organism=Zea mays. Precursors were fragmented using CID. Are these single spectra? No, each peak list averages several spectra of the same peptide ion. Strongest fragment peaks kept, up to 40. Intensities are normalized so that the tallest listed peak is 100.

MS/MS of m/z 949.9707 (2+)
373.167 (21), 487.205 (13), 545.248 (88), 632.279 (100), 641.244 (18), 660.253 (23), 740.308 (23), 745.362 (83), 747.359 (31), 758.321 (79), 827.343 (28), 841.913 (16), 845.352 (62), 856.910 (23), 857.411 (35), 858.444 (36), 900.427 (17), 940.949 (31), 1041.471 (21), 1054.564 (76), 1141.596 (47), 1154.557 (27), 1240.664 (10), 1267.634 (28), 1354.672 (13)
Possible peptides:
  VSGEGGGDVSPVILSPDADK (prob. 0.99)
Mods: none
Elemental formula: C80H131N21O32
Monoisotopic mass: 1897.9269 Da
Explained intensity: 93%
Backbone bonds with an ion: 11 of 19
Assigned peaks: 545.248 is y5; 632.279 is y6; 745.362 is y7; 858.444 is y8; 1054.564 is y10; 1141.596 is y11; 1240.664 is y12; 856.910 is y18^2+; 900.427 is y19^2+; 373.167 is b4; 487.205 is b6; 758.321 is b9; 845.352 is b10; 1041.471 is b12; 1154.557 is b13; 1267.634 is b14; 1354.672 is b15; 641.244 is b8-18; 740.308 is b9-18; 827.343 is b10-18; 940.949 is parent-18^2+; 857.411 is y18^2+ isotope